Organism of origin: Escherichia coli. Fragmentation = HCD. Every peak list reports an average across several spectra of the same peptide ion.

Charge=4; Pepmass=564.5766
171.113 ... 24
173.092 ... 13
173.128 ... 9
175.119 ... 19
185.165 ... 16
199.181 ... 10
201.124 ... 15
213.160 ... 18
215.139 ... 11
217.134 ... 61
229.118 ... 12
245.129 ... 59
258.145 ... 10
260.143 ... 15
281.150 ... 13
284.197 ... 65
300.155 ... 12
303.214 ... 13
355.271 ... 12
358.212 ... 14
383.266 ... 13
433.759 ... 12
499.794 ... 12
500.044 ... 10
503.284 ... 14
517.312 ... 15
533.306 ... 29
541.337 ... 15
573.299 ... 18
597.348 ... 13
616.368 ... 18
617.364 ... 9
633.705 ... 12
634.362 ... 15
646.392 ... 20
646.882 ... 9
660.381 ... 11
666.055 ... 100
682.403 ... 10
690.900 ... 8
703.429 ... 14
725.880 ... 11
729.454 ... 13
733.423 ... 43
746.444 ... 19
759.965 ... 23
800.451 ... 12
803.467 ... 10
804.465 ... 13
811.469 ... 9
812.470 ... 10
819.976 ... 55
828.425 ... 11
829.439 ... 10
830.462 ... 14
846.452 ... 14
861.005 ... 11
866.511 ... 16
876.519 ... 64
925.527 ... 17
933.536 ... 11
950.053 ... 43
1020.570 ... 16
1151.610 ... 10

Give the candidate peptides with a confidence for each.
MKPFIFGARNKVHIINLEK, probability 0.99

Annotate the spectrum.
258.145 (y2-H2O), 260.143 (b2), 358.212 (internal-PFI), 433.759 (y7++), 499.794 (y17++++), 500.044 (y17++++ isotope), 503.284 (y4), 573.299 (b10-NH3++), 616.368 (y5), 617.364 (y5 isotope), 633.705 (y16+++), 666.055 (y17+++), 729.454 (y6), 746.444 (y13++), 811.469 (b14-H2O++), 819.976 (y14++), 866.511 (y7), 876.519 (y15++), 925.527 (b16-NH3++), 950.053 (y16++)